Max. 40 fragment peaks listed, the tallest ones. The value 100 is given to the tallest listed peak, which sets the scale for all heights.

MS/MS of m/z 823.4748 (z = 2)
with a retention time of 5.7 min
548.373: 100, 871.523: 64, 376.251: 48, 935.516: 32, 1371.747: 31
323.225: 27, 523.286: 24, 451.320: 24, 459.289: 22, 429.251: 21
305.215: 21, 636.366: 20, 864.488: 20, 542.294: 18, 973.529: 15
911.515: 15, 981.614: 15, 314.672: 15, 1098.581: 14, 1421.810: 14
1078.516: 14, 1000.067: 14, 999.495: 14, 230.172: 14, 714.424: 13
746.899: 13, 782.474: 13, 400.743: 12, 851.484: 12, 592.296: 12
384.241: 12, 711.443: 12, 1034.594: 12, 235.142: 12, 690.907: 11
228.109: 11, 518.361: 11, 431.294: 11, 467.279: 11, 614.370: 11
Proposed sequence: (tmtpro)-AM(ox)IVEAYPK(tmtpro)
Match confidence: confident
Not ruled out: none found
Mods: a TMTpro tag on the N-terminus, oxidation on M2 and a TMTpro tag on K9 | Elemental formula: C63[13C]14H126N12[15N]4O20S | Mass error: -3.4 ppm | Matched intensity: 52% | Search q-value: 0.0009 | Protein: Trifunctional enzyme subunit beta, mitochondrial (HADHB, P55084) | Position in protein: 466-474 | Protein's organism: Homo sapiens | Residues the ladder does not order: none
Annotation:
548.373: 100 = y2, 871.523: 64 = b6-CH4SO, 376.251: 48 = b1, 935.516: 32 = b6, 1371.747: 31 = unassigned
323.225: 27 = unassigned, 523.286: 24 = b2, 451.320: 24 = y1, 459.289: 22 = b2-CH4SO, 429.251: 21 = unassigned
305.215: 21 = cleaved tag, 636.366: 20 = b3, 864.488: 20 = b5, 542.294: 18 = unassigned, 973.529: 15 = unassigned
911.515: 15 = y5, 981.614: 15 = unassigned, 314.672: 15 = unassigned, 1098.581: 14 = b7, 1421.810: 14 = unassigned
1078.516: 14 = unassigned, 1000.067: 14 = unassigned, 999.495: 14 = unassigned, 230.172: 14 = unassigned, 714.424: 13 = unassigned
746.899: 13 = unassigned, 782.474: 13 = y4, 400.743: 12 = unassigned, 851.484: 12 = unassigned, 592.296: 12 = unassigned
384.241: 12 = unassigned, 711.443: 12 = unassigned, 1034.594: 12 = unassigned, 235.142: 12 = unassigned, 690.907: 11 = unassigned
228.109: 11 = unassigned, 518.361: 11 = unassigned, 431.294: 11 = unassigned, 467.279: 11 = unassigned, 614.370: 11 = unassigned

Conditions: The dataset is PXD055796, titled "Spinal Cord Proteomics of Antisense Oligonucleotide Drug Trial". Sample from Homo sapiens. Sample conditions: run type: fraction series; material: spinal cord tissue; extract: high-pH reversed-phase peptide fraction; fraction: 06. Cleaved with trypsin. Fragmentation: HCD; instrument: Orbitrap Astral.